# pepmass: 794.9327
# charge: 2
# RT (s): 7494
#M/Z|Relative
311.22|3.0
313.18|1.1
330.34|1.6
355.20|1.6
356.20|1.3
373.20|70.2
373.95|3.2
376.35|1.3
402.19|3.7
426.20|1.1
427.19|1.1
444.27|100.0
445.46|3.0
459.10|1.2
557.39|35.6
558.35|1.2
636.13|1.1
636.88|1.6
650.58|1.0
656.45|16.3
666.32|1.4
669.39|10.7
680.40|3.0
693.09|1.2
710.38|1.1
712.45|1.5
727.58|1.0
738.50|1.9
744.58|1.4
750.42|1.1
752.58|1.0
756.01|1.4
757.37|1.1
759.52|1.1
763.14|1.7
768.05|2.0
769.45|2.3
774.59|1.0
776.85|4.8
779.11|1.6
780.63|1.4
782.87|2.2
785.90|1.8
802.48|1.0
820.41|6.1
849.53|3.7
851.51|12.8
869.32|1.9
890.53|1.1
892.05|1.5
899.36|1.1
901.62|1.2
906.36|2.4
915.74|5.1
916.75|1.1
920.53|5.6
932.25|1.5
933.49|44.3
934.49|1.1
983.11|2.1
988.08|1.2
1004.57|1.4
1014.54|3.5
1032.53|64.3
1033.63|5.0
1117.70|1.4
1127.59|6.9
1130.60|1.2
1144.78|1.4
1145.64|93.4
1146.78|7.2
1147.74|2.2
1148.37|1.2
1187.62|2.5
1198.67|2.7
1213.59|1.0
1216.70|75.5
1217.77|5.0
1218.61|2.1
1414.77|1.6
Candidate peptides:
#1 [TMT6plex]-GDGPIC[Trioxidation]LVLAPTR (very likely)
Modified residues: a TMT 6/10/11-plex tag on the N-terminus and trioxidation on C6
Chemical formula: C65[13C]4H118N17[15N]O22S
Matched intensity: 83%
Backbone bonds with an ion: 7 of 12
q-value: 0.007
Measured neutral mass: 1587.851 Da
Ions assigned:
373.20  y3
402.19  b2
444.27  y4
445.46  y4 M+1
557.39  y5
558.35  y5 M+1
656.45  y6
669.39  b5
769.45  y7
820.41  b6
920.53  y8
933.49  b7
934.49  b7 M+1
1014.54  b8-H2O
1032.53  b8
1127.59  b9-H2O
1145.64  b9
1146.78  b9 M+1
1187.62  y11
1198.67  b10-H2O
1216.70  b10
1217.77  b10 M+1

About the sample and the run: Organism: Homo sapiens. Proteins were subjected to digestion with trypsin. Which instrument and fragmentation? Orbitrap Fusion Lumos and CID. Expect fragment mass errors of up to 0.5 m/z.